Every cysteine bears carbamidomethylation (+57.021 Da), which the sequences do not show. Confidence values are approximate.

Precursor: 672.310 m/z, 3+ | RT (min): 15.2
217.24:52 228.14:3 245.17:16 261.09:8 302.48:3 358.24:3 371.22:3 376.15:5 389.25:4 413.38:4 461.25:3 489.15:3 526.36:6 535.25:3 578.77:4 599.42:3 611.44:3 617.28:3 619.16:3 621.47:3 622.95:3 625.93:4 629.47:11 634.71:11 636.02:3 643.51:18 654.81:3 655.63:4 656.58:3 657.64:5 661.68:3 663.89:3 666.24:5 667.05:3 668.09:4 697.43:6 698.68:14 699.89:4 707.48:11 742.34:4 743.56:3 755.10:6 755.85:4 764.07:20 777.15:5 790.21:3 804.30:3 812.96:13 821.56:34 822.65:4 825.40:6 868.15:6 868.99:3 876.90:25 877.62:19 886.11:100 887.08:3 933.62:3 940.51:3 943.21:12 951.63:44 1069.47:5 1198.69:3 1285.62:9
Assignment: LMEDLQSEEDKGNHQNK
Probability: 0.99
Also possible: none found
Formula: C81H131N25O33S | Monoisotopic mass: 2013.9062 Da | Share of listed intensity explained: 65% | Bonds covered: 13 of 16 | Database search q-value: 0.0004 | Source protein: Myosin-4 (unc-54, P02566) | Taxon: Caenorhabditis elegans | Neutral mass: 2013.908 Da | Order taken from the database: G12-H14, N16-K17
Peak annotations: 261.09 [y2], 389.25 [y3], 697.43 [y6], 825.40 [y7], 940.51 [y8], 1069.47 [y9], 535.25 [y9^2], 1198.69 [y10], 1285.62 [y11], 643.51 [y11^2], 707.48 [y12^2], 764.07 [y13^2], 821.56 [y14^2], 886.11 [y15^2], 951.63 [y16^2], 245.17 [b2], 489.15 [b4], 371.22 [y3-H2O], 876.90 [y15-H2O^2], 217.24 [a2], 698.68 [y12-H2O^2 or y12-NH3^2]

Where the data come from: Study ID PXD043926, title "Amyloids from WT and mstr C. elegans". organism=Caenorhabditis elegans. Digestion was done with trypsin. Instrument: Orbitrap Fusion Lumos; fragmentation: HCD. The fragment scans are low resolution (about ±0.5 m/z).